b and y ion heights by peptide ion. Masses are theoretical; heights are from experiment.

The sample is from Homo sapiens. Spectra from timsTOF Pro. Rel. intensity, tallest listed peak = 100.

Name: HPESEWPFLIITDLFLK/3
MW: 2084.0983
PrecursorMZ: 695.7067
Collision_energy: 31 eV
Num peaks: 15
368.716 100 y6++
383.661 28 b6++
407.265 28 y3
432.188 70 b7++
520.349 34 y4
562.264 96 b9++
580.236 31 b5
618.806 89 b10++
736.424 72 y6
766.315 35 b6
849.508 56 y7
962.592 18 y8
1010.437 48 b8
1075.676 26 y9
1123.521 5 b9

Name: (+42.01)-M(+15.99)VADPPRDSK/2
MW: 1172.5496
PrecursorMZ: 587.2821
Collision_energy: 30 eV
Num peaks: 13
190.053 58 b1
234.145 63 y2
289.122 98 b2
360.159 22 b3
475.186 24 b4
505.273 39 y4
602.326 56 y5
669.291 45 b6
699.378 100 y6
814.405 65 y7
885.442 43 y8
940.419 38 b8
984.511 46 y9

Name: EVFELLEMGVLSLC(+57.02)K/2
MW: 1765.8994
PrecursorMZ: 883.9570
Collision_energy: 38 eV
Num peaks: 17
229.118 56 b2
376.187 56 b3
420.228 56 y3
505.229 44 b4
507.260 71 y4
618.313 29 b5
620.344 47 y5
719.412 41 y6
731.397 51 b6
776.433 100 y7
860.440 51 b7
907.474 38 y8
991.480 65 b8
1036.517 7 y9
1048.502 45 b9
1147.570 39 b10
1260.654 47 b11

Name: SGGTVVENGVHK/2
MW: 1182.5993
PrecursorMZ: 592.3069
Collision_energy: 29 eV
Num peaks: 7
303.130 92 b4
402.198 92 b5
440.262 57 y4
630.309 100 b7
683.347 47 y6
782.416 69 y7
881.484 65 y8

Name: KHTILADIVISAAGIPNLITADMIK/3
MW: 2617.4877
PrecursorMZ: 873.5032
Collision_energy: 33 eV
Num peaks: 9
496.300 72 b9++
552.842 73 b10++
558.310 100 y10++
667.396 37 b13++
678.349 77 y6
695.906 75 b14++
752.448 94 b15++
779.441 39 b7
1115.613 16 y10

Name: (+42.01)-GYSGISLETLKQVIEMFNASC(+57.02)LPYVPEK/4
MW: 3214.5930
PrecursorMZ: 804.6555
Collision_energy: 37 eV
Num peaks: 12
263.103 43 b2
350.135 48 b3
373.208 100 y3
472.277 36 y4
503.257 68 y8++
582.292 43 y10++
778.368 38 y13++
899.431 74 y15++
1005.507 74 y8
1133.584 62 y19++
1242.611 29 b22++
1372.669 97 b24++

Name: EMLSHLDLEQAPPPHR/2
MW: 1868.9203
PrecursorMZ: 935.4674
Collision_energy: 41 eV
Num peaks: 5
312.178 77 y2
826.376 51 b7
931.474 100 y8
939.460 69 b8
1044.558 87 y9

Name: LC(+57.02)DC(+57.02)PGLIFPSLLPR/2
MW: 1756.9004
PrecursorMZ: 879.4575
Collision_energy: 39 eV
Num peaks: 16
272.172 100 y2
274.122 68 b2
385.256 71 y3
389.149 92 b3
549.180 71 b4
646.232 71 b5
682.425 66 y6
703.254 37 b6
816.338 31 b7
829.493 48 y7
929.422 65 b8
942.577 38 y8
1055.661 60 y9
1076.490 29 b9
1112.683 63 y10
1209.735 34 y11

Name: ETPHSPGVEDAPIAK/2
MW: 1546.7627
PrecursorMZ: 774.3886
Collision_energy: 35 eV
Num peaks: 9
428.287 100 y4
465.209 46 b4
499.324 36 y5
552.241 23 b5
614.351 71 y6
743.393 26 y7
996.536 28 y10
1120.491 44 b11
1220.627 7 y12